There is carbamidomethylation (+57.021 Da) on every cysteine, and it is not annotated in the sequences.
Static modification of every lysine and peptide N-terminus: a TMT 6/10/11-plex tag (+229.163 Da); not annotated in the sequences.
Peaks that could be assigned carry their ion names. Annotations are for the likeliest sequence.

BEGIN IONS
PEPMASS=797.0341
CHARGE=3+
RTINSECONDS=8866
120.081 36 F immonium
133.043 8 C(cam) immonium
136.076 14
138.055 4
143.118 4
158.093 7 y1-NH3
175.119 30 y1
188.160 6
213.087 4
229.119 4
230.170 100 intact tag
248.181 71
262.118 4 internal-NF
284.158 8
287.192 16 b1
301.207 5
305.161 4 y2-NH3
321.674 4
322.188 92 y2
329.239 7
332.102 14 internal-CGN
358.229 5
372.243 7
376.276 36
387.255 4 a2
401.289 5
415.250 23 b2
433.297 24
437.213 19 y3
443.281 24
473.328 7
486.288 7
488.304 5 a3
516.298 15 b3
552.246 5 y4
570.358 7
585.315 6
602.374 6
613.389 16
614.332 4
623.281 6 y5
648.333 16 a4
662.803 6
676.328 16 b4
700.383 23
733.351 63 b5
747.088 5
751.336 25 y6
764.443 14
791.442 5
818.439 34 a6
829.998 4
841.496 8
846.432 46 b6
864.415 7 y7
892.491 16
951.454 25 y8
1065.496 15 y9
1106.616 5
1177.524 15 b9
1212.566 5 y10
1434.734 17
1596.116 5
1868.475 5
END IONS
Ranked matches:
#1 GQTCGLCGNFNSIQADDFR, 0.99
Precursor error: +0.6 ppm
Bonds covered: 16 of 18
Protein's organism: Homo sapiens
Stretches of unproven order: C7-N9
Probably mixed in: GAQVDFSQELIR (2+), giving 358.229 [b2]; 401.289 [y3]; 486.288 [b3]; 700.383 [b5]; 892.491 [y7]

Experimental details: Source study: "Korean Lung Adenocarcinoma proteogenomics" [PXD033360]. This sample is of Homo sapiens origin. Conditions of this sample: material: lung tissue; clinical group: never-smoker lung adenocarcinoma without EGFR or ALK alteration; extract: tryptic peptides, high-pH reversed-phase fraction, global proteome; fraction: 8. The digestion used trypsin. Instrument = Q Exactive; fragmentation = HCD.